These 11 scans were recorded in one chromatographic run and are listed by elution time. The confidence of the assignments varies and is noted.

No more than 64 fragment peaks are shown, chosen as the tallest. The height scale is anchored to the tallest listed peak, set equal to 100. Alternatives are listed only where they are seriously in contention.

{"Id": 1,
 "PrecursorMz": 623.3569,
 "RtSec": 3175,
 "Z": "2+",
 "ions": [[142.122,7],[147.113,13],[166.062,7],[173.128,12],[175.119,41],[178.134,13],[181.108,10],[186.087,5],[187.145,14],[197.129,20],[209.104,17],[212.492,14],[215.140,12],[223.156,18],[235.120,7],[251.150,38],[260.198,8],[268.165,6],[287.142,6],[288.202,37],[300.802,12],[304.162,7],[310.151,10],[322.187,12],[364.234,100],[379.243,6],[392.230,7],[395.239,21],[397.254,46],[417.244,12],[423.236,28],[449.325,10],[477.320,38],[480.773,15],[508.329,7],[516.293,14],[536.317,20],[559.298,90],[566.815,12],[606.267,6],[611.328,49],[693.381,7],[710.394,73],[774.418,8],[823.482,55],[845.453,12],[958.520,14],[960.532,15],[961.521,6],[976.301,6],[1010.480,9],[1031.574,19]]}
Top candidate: ITAHLVH[Carbamidomethyl]ELR 75%
Peaks accounted for:
ion	m/z
y1	175.119
internal AH-CO	181.108
a2	187.145
b2-H2O	197.129
internal AH	209.104
b2	215.140
internal HL-CO	223.156
internal HL	251.150
b3-H2O	268.165
y2	288.202
internal TAH	310.151
internal AHL	322.187
a4	395.239
y3	417.244
b4	423.236
y7^2	480.773
y8^2	516.293
b5	536.317
y9^2	566.815
y4	611.328
y5	710.394
y6	823.482
b8	958.520
y7	960.532
y8	1031.574

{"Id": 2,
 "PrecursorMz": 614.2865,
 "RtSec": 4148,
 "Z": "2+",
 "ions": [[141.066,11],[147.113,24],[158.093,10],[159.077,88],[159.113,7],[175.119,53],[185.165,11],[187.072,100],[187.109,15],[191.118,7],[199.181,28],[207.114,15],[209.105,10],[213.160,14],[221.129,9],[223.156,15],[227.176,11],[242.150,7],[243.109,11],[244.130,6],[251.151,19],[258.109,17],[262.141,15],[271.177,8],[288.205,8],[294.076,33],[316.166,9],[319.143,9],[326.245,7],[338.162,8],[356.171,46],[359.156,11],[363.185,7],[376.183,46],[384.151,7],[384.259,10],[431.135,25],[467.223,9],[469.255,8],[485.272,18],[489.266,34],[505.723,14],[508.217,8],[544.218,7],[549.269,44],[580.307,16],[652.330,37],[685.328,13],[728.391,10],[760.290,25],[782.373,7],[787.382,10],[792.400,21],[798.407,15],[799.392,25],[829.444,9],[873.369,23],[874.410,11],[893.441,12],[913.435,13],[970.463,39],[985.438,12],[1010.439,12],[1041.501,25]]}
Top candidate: N[Deamidated]AAGNFYINDK 98%
Cleavages seen: 9 of 10; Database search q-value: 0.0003
Peaks accounted for:
ion	m/z
y1	147.113
a2	159.077
b2	187.072
internal AGN	243.109
y2-H2O	244.130
b3	258.109
y2	262.141
internal GNF	319.143
y3-NH3	359.156
y3	376.183
y4	489.266
y5	652.330
y6-NH3	782.373
y6	799.392
y7	913.435
y8	970.463
y9	1041.501

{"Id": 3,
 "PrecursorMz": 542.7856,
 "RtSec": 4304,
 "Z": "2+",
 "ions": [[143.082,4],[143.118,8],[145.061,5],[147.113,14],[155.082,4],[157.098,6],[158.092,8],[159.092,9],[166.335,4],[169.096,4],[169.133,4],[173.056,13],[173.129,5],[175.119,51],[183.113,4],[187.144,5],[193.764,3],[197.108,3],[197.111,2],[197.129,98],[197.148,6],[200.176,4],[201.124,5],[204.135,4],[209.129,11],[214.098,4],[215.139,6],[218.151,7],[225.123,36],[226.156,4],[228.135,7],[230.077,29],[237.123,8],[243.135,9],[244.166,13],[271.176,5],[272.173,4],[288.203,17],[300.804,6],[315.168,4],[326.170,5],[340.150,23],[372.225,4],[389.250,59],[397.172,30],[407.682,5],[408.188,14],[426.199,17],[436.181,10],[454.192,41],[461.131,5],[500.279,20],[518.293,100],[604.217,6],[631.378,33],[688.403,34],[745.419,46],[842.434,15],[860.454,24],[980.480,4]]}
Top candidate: [Glu->pyro-Glu]-EIDGGLETIR 75%
Peaks accounted for:
ion	m/z
internal DG-CO	145.061
y1-NH3	158.092
internal DG	173.056
y1	175.119
internal TI-CO	187.144
a2	197.129
internal TI	215.139
b2	225.123
internal GGL	228.135
internal DGG	230.077
internal LE	243.135
y2-NH3	271.176
y2	288.203
b3	340.150
y3-NH3	372.225
y3	389.250
b4	397.172
a5	426.199
b5-H2O	436.181
b5	454.192
y4-H2O	500.279
y4	518.293
y5	631.378
y6	688.403
y7	745.419
y8-H2O	842.434
y8	860.454

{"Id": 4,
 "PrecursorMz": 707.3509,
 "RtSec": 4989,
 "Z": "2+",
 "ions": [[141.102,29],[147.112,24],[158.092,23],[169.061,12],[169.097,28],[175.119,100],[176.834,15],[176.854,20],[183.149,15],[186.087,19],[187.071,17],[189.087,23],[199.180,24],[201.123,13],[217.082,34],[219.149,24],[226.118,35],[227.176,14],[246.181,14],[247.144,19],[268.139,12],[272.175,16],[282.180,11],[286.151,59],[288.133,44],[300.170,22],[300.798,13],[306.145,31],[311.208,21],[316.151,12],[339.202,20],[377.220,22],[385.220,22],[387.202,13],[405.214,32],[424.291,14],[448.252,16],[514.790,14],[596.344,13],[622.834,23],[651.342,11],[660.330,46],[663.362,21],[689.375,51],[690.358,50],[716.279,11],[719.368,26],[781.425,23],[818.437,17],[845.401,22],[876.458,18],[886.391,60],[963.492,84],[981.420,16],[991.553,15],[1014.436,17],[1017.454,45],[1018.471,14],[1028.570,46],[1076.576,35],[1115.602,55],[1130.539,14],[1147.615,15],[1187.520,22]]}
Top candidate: ILDSVGIEADDE[Dehydrated]R 35%
Peaks accounted for:
ion	m/z
y1-NH3	158.092
y1	175.119
a2	199.180
b2	227.176
y2-H2O	268.139
y2	286.151
y6	716.279
y8	886.391
y11	1187.520

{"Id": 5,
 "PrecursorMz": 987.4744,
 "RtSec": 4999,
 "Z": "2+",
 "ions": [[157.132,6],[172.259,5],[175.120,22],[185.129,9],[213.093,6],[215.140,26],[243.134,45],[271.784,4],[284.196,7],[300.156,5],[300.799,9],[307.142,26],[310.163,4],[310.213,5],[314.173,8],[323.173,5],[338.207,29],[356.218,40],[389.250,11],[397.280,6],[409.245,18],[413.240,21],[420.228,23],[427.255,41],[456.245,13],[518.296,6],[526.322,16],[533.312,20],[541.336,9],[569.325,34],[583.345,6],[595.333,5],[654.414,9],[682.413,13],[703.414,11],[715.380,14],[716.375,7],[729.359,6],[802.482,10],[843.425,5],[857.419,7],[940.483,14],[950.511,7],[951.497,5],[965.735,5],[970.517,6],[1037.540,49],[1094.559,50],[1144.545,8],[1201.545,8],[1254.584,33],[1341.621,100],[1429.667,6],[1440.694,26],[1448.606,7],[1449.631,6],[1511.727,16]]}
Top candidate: EIIAVSC[Carbamidomethyl]GP[Oxidation]PQC[Carbamidomethyl]QETIR 35% / EIIAVSC[Carbamidomethyl]GPP[Oxidation]QC[Carbamidomethyl]QETIR 35%
The doubt is over which residue is modified.
Peaks accounted for, assuming the first:
ion	m/z
y1	175.120
a2	215.140
b2	243.134
internal IAV	284.196
b3-H2O	338.207
b3	356.218
y3	389.250
internal IIAV	397.280
b4-H2O	409.245
b4	427.255
y4	518.296
b5	526.322
y15-H2O^2	857.419
y9	1144.545
y10	1201.545
y12	1448.606

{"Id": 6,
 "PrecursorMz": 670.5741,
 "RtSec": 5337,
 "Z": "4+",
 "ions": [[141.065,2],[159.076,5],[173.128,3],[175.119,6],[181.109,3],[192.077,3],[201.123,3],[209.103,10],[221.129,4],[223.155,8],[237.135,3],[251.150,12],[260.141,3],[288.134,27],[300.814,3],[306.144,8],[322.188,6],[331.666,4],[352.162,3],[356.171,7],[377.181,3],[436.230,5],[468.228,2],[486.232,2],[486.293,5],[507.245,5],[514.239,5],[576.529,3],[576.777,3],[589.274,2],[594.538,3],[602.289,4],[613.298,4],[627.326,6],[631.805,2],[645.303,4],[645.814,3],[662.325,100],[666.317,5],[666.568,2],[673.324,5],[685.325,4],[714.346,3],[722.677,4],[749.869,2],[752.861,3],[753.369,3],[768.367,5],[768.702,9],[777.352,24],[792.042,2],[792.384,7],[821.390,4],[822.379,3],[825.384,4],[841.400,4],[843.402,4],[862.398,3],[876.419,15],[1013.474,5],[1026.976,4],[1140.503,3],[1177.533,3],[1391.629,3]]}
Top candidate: GTFAHLSELH[Carbamidomethyl]C[Carbamidomethyl]DKLHVDPENFR 40% / GTFAHLSELHC[Carbamidomethyl]DK[Carbamidomethyl]LHVDPENFR 30%
The doubt is over which residue is modified.
Peaks accounted for, assuming the first:
ion	m/z
b2-H2O	141.065
b2	159.076
internal LS-CO	173.128
y1	175.119
internal AH-CO	181.109
internal LS	201.123
internal AH	209.103
internal HL-CO	223.155
internal HV	237.135
internal HL	251.150
b3-H2O	288.134
b3	306.144
y2	322.188
y5^2	331.666
internal HVD	352.162
internal FAH	356.171
b4	377.181
y3	436.230
y8^2	507.245
b5	514.239
b6	627.326
y5-NH3	645.303
y5	662.325
p-NH3^4	666.317
p-NH3^4 iso1	666.568
b17^3	673.324
b7	714.346
y17^3	722.677
y18^3	768.367
y18^3 iso1	768.702
y6	777.352
y19^3	792.042
b8-H2O	825.384
b8	843.402
y13^2	862.398
y7	876.419
y8	1013.474
y16^2	1026.976

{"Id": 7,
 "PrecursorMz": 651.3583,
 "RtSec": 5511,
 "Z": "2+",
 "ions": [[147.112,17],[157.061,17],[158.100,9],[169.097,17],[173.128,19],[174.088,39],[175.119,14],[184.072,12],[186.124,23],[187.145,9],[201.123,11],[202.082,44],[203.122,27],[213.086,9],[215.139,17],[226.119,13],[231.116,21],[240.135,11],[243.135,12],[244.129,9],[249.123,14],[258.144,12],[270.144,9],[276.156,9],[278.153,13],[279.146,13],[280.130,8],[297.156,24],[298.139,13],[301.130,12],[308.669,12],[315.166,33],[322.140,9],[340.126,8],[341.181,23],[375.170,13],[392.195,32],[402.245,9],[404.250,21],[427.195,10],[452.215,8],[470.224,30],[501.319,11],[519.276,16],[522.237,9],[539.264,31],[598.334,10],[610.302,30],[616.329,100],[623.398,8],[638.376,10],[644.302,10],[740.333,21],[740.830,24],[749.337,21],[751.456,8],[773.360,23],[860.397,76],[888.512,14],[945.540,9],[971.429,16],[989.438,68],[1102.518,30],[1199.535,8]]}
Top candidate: YHLHIHVLGGR 55% / YHIHLHVLGGR 30%
The sequence fits with Ile and with Leu.
Peaks accounted for, assuming the first:
ion	m/z
y1	175.119
b2	301.130
y4	402.245
y5	501.319
y6	638.376
y7	751.456
y8	888.512

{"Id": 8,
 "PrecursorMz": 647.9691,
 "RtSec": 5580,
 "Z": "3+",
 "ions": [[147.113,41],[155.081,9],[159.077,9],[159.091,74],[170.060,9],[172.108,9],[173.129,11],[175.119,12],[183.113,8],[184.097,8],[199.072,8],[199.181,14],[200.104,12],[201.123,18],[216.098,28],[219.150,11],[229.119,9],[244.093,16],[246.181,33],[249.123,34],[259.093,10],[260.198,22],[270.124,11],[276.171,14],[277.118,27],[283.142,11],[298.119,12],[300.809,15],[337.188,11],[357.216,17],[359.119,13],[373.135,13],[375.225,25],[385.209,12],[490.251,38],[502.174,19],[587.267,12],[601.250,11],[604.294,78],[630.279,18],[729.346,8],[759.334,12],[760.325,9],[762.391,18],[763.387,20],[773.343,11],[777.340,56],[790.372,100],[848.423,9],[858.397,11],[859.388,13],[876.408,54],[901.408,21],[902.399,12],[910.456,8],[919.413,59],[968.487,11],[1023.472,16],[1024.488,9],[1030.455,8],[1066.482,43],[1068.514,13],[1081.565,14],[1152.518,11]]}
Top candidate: FKNEEEVFEWNN[Deamidated]EVK 98%
Cleavages seen: 10 of 14; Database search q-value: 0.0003; Protein match: Alpha-aminoadipic semialdehyde dehydrogenase (Aldh7a1, Q64057); Location: 438-452
Peaks accounted for:
ion	m/z
y1	147.113
immonium W	159.091
internal EV-CO	201.123
internal NE-CO	216.098
internal EV	229.119
internal NE	244.093
y2	246.181
internal FE-CO	249.123
internal EE	259.093
b2	276.171
internal FE	277.118
y3-H2O	357.216
internal NN[Deamidated]E	359.119
internal NEE	373.135
y3	375.225
y4	490.251
internal NEEE	502.174
y5-NH3	587.267
y5	604.294
b6-H2O	759.334
y6-NH3	773.343
b6	777.340
y6	790.372
b7-H2O	858.397
b7-NH3	859.388
b7	876.408
y7-H2O	901.408
y7	919.413
b8	1023.472
y8	1066.482
b9	1152.518

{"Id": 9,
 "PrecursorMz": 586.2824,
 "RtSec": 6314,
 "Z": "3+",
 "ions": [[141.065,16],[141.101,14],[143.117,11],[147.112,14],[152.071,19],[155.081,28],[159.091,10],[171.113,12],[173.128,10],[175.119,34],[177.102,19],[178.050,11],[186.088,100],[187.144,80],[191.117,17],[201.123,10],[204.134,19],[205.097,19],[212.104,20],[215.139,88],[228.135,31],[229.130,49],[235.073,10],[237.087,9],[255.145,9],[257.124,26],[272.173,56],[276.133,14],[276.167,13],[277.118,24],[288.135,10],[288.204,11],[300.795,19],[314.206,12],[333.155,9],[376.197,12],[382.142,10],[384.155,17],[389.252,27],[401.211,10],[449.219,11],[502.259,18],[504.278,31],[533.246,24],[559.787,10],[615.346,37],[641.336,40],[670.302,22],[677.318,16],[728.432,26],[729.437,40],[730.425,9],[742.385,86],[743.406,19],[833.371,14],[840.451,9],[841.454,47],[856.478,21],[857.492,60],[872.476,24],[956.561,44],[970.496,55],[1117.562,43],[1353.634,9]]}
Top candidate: no reliable match

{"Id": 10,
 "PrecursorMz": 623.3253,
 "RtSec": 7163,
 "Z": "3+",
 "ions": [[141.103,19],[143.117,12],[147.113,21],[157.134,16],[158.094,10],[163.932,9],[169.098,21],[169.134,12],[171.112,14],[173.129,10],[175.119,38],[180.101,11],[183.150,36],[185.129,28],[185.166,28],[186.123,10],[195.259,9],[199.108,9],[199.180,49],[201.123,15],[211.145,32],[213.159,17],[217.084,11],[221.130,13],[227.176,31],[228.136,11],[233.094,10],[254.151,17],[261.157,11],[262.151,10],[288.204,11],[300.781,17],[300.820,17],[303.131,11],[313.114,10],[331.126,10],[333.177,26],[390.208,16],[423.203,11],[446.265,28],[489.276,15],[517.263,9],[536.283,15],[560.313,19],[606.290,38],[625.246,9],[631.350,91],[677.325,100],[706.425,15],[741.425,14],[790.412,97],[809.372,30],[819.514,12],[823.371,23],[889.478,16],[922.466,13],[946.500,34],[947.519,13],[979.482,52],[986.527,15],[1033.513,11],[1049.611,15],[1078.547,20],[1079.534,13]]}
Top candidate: VN[Deamidated]HALSEGLGVIAC[Carbamidomethyl]IGEK 95%
Cleavages seen: 11 of 17; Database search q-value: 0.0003
Peaks accounted for:
ion	m/z
y1	147.113
internal GLG	228.136
y3	333.177
b4	423.203
y4	446.265
b5	536.283
y5	606.290
y6	677.325
y7	790.412
b8	809.372
y8	889.478
b9	922.466
y9	946.500
b10	979.482
b11	1078.547

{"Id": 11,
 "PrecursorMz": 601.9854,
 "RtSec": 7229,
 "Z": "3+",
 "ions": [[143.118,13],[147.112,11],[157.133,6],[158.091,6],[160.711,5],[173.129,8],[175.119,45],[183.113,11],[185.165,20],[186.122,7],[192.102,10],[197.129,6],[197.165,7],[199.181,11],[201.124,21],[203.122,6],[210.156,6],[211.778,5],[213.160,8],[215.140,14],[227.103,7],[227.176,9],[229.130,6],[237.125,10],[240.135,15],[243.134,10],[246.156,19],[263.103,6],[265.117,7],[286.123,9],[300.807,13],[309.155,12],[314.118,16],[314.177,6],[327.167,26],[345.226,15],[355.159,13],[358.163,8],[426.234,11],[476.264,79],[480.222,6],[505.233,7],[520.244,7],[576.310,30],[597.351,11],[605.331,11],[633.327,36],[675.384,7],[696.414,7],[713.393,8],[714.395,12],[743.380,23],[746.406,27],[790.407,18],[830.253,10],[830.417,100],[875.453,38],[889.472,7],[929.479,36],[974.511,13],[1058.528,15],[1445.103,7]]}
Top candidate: KFDEILEVSD[Dehydrated]GIMVAR 85%
Cleavages seen: 10 of 15; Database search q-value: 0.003; Protein match: Pyruvate kinase PKLR (Pklr, P12928); Location: 322-337
Peaks accounted for:
ion	m/z
y1-NH3	158.091
y1	175.119
internal IL-CO	199.181
internal EI-CO	215.140
internal IL	227.176
y2-NH3	229.130
internal EI	243.134
y2	246.156
internal FD	263.103
y3	345.226
internal SD[Dehydrated]GI	355.159
internal DEI	358.163
y4	476.264
b4	520.244
a5	605.331
b5	633.327
y7	743.380
b6	746.406
y8	830.417
b7	875.453
y9	929.479
b8	974.511
y10	1058.528

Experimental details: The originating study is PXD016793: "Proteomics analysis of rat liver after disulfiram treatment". Sample species: Rattus norvegicus. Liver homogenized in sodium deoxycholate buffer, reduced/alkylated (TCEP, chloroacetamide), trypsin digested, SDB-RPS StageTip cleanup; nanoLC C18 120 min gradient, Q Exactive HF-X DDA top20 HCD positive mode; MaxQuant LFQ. Conditions of this sample: strain: Sprague-Dawley; material: liver; treatment: none (standard diet alone); dose: 0 mg/kg body weight; medium: standard diet; time: 12 weeks. Protease used: trypsin. Fragmented by HCD.